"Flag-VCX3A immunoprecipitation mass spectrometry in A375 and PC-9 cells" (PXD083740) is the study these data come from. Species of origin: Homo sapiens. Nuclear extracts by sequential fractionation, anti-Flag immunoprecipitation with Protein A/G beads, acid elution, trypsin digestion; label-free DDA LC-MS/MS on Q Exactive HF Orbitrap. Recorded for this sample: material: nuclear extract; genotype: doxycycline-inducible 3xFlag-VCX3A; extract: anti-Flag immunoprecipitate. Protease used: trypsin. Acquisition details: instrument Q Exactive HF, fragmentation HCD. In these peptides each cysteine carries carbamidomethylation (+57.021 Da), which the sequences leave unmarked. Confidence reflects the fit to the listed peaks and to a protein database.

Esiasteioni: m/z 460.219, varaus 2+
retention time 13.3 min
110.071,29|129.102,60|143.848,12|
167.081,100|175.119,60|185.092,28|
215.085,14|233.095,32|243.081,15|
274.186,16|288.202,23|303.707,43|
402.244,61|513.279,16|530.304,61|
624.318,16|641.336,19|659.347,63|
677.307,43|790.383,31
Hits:
- MEEQQVR (0.80)
- EMEQQVR (0.20)
The order of two neighbouring residues is in doubt.
Observed mass: 918.423 Da
Peaks accounted for, assuming the first: 175.12 y1, 274.19 y2, 402.24 y3, 530.30 y4, 659.35 y5, 513.28 y4-NH3, 641.34 y5-H2O, 243.08 b2-H2O, 233.10 a2